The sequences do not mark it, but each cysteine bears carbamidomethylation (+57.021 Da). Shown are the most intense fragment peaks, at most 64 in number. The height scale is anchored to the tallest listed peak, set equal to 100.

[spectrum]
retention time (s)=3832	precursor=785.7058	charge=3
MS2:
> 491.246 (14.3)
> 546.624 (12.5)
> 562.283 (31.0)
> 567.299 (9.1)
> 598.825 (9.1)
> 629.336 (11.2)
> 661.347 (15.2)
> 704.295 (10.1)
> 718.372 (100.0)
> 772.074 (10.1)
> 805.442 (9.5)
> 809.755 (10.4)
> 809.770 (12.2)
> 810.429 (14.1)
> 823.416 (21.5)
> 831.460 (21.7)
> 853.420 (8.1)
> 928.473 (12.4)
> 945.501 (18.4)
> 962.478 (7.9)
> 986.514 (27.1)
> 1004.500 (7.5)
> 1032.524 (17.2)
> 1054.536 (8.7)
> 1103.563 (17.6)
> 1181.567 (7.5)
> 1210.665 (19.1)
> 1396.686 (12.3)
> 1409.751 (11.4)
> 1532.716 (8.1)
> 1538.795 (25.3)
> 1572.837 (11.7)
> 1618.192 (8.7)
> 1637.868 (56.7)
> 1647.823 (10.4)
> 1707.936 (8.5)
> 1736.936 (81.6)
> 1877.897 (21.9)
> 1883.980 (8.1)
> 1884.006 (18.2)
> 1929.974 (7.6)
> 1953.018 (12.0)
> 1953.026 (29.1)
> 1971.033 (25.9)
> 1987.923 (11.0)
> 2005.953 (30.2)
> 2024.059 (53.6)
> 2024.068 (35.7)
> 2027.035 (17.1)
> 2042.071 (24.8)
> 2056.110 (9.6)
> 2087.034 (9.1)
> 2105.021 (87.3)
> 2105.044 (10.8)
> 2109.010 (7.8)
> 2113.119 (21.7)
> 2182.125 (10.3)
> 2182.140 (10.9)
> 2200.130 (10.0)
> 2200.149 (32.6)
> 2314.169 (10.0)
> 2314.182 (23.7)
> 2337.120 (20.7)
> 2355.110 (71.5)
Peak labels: 823.416: y7; 1532.716: b15; 1877.897: y18; 2005.953: y19; 2105.021: y20; 2355.110: precursor
Ranking:
- SYVQDNFHIAAGGTAWQGTFGK: tentative
Measured neutral mass: 2354.096 Da

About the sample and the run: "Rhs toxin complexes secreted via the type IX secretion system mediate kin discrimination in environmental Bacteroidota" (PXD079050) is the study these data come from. The origin of the sample is Chryseobacterium nematophagum. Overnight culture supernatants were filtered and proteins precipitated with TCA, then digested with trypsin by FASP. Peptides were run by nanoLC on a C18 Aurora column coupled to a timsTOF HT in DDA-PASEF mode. The sample: material: culture supernatant (secreted proteins); genotype: wild type; time: overnight culture; extract: TCA precipitation. Digestion enzyme: trypsin. The instrument used was timsTOF HT.